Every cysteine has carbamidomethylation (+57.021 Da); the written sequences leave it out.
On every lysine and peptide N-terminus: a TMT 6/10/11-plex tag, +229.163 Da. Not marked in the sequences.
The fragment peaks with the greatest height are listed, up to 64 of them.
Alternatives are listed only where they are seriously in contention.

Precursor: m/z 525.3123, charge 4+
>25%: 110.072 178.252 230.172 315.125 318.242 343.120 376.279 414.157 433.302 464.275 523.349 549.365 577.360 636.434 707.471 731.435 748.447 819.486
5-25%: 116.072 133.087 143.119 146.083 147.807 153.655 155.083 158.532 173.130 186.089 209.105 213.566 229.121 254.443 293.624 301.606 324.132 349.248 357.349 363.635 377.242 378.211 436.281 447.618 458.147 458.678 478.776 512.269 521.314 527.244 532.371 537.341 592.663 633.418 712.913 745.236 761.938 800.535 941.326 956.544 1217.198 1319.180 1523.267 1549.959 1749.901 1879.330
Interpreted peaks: [(110.072, "H immonium"), (155.083, "int(PG)"), (186.089, "int(GQ)"), (209.105, "int(HA)"), (230.172, "cleaved tag"), (324.132, "int(HAD)"), (349.248, "a(1)"), (376.279, "y(1)"), (377.242, "b(1)"), (433.302, "y(2)"), (436.281, "a(2)"), (464.275, "b(2)"), (478.776, "y(7)^2"), (532.371, "y(3)"), (549.365, "a(3)"), (577.360, "b(3)"), (633.418, "y(4)"), (712.913, "y(12)^2"), (731.435, "b(5)"), (748.447, "y(5)"), (819.486, "y(6)"), (956.544, "y(7)")]
Assignment: FSLPGLGQIHADTVGK
Est. probability: 0.99
Alternatives: none close
PTMs: only the fixed ones
Theoretical neutral mass: 2097.1988 Da
Explained intensity: 52%
From protein: Hydrogenase (NiFe) small subunit HydA (Dhaf_2743, B8FWF7)
Species: Desulfitobacterium hafniense
Peptide ends: one end was not made by the enzyme
Stretches of unproven order: L6-I9

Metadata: Origin (species): Desulfitobacterium hafniense DCB-2. The sample was digested using trypsin. Tandem mass spectra were obtained on Orbitrap Fusion Lumos by means of HCD fragmentation.